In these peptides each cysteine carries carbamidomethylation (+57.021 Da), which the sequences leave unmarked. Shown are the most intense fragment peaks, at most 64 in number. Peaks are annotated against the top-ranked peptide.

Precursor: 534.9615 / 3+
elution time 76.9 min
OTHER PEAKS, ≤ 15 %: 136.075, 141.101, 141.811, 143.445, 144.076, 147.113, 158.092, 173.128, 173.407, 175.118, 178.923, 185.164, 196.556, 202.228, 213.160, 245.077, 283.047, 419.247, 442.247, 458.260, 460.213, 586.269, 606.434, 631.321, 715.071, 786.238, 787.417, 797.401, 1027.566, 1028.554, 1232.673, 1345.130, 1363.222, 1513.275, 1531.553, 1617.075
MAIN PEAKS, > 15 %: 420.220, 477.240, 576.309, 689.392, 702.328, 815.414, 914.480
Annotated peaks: 175.118 -> y1, 420.220 -> y4, 477.240 -> y5, 576.309 -> y6, 689.392 -> y7, 458.260 -> b4, 702.328 -> b6, 815.414 -> b7, 914.480 -> b8, 1027.566 -> b9, 158.092 -> y1-NH3, 460.213 -> y5-NH3, 797.401 -> b7-H2O, 787.417 -> a7, 185.164 -> int(IV-CO), 213.160 -> int(IV), 245.077 -> int(DE)
Leading candidate: KTDIDEIVLVGGSTR (prob. 99%)
Chemical formula: C68H119N19O25
Calculated monoisotopic mass: 1601.8625 Da
Error: +0.1 ppm
Order not shown by the fragments: K1-I4, D5-E6, G12-T14

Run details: Sample from Sparus aurata. Experimental condition: material: liver; trial: overcrowding; time: 54 days. Enzyme: trypsin. Acquisition was done on Q Exactive.